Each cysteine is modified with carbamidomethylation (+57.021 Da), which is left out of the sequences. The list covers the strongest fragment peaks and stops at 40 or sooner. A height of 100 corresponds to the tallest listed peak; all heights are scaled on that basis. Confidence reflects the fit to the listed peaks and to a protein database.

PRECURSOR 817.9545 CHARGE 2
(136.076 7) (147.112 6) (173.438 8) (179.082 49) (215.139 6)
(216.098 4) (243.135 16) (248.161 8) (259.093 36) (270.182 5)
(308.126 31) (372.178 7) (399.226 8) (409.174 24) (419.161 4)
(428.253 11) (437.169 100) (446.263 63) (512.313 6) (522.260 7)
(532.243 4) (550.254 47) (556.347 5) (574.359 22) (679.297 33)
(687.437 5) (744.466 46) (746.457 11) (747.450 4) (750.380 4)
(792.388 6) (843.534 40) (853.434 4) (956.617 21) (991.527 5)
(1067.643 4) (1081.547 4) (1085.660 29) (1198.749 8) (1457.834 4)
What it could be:
* VGEEIEIVGIKPTTK plus a sodium ion in place of a proton (+21.982 Da), site not determined | 0.90
Taxon: Fusobacterium nucleatum
Explained peaks: 147.11 y1, 248.16 y2, 446.26 y4, 574.36 y5, 687.44 y6, 744.47 y7, 843.53 y8, 956.62 y9, 1085.66 y10, 1198.75 y11, 308.13 b3, 437.17 b4, 550.25 b5, 679.30 b6, 792.39 b7, 428.25 y4-H2O, 556.35 y5-H2O, 1067.64 y10-H2O, 419.16 b4-H2O, 532.24 b5-H2O, 409.17 a4, 522.26 a5, 215.14 int(EI-CO), 243.14 int(EI), 270.18 int(IVG), 372.18 int(EIE), 399.23 int(EIVG)

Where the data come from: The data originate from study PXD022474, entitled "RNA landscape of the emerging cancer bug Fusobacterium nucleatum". The sample derives from Fusobacterium nucleatum subsp. nucleatum ATCC 23726. The sample: strain: ATCC 23726. Proteolytic enzyme: trypsin. Data were collected with HCD fragmentation on Orbitrap Fusion.